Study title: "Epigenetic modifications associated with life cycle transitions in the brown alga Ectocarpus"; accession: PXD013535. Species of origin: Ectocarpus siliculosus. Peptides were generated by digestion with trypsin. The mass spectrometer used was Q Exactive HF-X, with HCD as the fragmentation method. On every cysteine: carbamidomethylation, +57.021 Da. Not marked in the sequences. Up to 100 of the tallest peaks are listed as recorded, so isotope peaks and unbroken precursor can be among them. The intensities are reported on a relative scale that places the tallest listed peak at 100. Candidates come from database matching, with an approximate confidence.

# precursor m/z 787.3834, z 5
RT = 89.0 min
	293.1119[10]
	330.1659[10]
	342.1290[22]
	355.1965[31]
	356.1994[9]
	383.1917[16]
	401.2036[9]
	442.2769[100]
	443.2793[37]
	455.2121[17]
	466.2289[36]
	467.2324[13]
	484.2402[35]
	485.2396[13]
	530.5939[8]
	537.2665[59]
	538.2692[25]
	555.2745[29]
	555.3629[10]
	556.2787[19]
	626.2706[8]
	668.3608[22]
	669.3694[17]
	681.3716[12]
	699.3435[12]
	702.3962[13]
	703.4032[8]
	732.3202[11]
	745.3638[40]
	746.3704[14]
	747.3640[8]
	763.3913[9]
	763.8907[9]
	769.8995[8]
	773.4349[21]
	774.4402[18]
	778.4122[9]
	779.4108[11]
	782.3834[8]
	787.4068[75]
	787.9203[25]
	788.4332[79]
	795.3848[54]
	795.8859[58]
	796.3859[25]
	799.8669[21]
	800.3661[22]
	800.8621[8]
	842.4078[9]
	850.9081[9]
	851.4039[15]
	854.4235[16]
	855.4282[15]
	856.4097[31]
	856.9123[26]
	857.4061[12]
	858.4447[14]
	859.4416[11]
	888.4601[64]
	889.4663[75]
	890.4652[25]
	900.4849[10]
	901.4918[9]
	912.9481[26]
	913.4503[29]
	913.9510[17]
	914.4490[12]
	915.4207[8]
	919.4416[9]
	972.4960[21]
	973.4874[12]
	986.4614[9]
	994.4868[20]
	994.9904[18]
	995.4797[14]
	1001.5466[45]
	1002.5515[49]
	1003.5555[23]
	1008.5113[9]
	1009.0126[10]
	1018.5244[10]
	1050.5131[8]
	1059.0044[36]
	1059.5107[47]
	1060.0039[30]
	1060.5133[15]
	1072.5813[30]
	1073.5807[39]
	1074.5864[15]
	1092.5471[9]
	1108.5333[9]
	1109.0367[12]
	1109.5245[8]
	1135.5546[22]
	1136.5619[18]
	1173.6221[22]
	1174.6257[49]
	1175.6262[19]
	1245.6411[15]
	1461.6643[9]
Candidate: LHYGDLTDSTNLMHIIYEVQPDEIYNLGAM[Oxidation]SHVK (almost certain, 99%)
Chemical formula: C174H266N44O56S2
Calculated monoisotopic mass: 3931.8761 Da
Precursor mass error: +1.2 ppm
Explained intensity: 37%
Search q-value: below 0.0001
Labelled peaks:
745.3638  y7
858.4447  y8
972.4960  y9
1135.5546  y10
795.3848  y14^2
530.5939  y14^3
973.4874  y17^2
699.3435  b6
915.4207  b8
1461.6643  b13
799.8669  b14^2
856.4097  b15^2
912.9481  b16^2
994.4868  b17^2
1059.0044  b18^2
1108.5333  b19^2
681.3716  y7-CH4SO
850.9081  y15-NH3^2
782.3834  b7-H2O
330.1659  internal-DLT
342.1290  internal-PDE
455.2121  internal-PDEI
732.3202  internal-PDEIYN
746.3704  y7+i
795.8859  y14^2+i
796.3859  y14^2+2i
800.3661  b14^2+i
800.8621  b14^2+2i
851.4039  y15-NH3^2+i
856.9123  b15^2+i
857.4061  b15^2+2i
859.4416  y8+i
913.4503  b16^2+i
913.9510  b16^2+2i
914.4490  b16^2+3i
994.9904  b17^2+i
1059.5107  b18^2+i
1060.0039  b18^2+2i
1060.5133  b18^2+3i
1109.0367  b19^2+i
1136.5619  y10+i